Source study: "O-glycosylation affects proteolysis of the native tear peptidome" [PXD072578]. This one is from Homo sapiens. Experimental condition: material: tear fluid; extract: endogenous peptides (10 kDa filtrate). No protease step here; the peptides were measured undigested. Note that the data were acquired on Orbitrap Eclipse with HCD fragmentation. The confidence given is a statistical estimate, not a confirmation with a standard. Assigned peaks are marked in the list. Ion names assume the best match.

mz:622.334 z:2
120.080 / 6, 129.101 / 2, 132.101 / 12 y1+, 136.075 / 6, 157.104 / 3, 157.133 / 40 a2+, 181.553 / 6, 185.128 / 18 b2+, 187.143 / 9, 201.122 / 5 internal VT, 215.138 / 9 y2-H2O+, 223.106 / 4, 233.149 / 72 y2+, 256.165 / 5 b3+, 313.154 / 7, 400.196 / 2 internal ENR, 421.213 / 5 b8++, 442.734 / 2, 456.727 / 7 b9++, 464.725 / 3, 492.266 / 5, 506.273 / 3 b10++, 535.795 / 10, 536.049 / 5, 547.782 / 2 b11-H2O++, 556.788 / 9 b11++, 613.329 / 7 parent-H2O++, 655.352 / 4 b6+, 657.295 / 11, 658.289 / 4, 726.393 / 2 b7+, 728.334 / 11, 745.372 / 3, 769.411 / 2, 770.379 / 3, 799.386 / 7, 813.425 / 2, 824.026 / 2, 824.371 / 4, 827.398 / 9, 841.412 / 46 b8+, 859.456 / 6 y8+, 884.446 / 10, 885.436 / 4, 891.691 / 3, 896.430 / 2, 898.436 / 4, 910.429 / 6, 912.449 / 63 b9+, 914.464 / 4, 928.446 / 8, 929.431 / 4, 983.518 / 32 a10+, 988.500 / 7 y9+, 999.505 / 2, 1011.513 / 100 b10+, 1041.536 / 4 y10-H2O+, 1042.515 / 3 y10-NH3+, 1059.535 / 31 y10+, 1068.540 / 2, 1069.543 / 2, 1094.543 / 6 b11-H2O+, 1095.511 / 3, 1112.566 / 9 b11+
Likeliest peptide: AIAENRADAVTL
Confidence: 99%
PTMs: none
Molecular formula: C52H90N16O19
Cleavages seen: 9 of 11
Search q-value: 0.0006
Source protein: Lactotransferrin (LTF, P02788)
Protein's organism: Homo sapiens
Observed mass: 1242.653 Da